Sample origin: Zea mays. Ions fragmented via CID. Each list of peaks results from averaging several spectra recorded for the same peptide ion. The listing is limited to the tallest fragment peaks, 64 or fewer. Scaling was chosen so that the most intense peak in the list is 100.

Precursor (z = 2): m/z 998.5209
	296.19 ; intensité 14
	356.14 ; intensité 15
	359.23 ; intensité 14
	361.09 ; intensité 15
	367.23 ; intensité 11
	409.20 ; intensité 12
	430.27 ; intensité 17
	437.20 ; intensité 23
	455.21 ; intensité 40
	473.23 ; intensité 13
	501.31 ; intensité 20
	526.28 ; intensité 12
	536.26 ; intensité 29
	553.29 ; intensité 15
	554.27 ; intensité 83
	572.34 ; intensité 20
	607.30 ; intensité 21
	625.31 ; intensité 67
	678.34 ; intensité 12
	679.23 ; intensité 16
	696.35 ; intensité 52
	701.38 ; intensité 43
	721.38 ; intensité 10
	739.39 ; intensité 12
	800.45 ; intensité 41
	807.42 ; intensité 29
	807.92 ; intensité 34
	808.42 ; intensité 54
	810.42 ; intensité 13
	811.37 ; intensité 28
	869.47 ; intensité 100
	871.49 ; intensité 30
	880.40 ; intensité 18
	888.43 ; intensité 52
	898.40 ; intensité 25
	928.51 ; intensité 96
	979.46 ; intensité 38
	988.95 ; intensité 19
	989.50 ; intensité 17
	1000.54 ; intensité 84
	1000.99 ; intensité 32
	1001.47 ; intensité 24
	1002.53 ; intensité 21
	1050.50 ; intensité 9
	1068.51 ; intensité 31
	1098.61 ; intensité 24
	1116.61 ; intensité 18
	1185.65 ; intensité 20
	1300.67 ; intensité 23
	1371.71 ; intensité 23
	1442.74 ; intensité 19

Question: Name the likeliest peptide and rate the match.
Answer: EEPVVAADSVAGAVEAAAALR
Certainty: 99%
Could also be: none found

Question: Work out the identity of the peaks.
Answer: 359.23 y3+; 430.27 y4+; 501.31 y5+; 572.34 y6+; 701.38 y7+; 800.45 y8+; 871.49 y9+; 928.51 y10+; 1098.61 y12+; 1185.65 y13+; 1300.67 y14+; 1371.71 y15+; 1442.74 y16+; 869.47 y19++; 356.14 b3+; 455.21 b4+; 554.27 b5+; 625.31 b6+; 696.35 b7+; 811.37 b8+; 898.40 b9+; 1068.51 b11+; 437.20 b4-H2O+; 536.26 b5-H2O+; 607.30 b6-H2O+; 678.34 b7-H2O+; 880.40 b9-H2O+; 979.46 b10-H2O+; 1050.50 b11-H2O+; 526.28 a5+; 989.50 parent-H2O++; 296.19 PVV internal; 367.23 PVVA internal; 553.29 PVVAAD internal

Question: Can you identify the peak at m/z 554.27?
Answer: m/z 554.27, ion b5+, the first 5 residues (EEPVV), charge 1+.

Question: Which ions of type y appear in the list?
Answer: y3, y4, y5, y6, y7, y8, y9, y10, y12, y13, y14, y15, y16 and y19.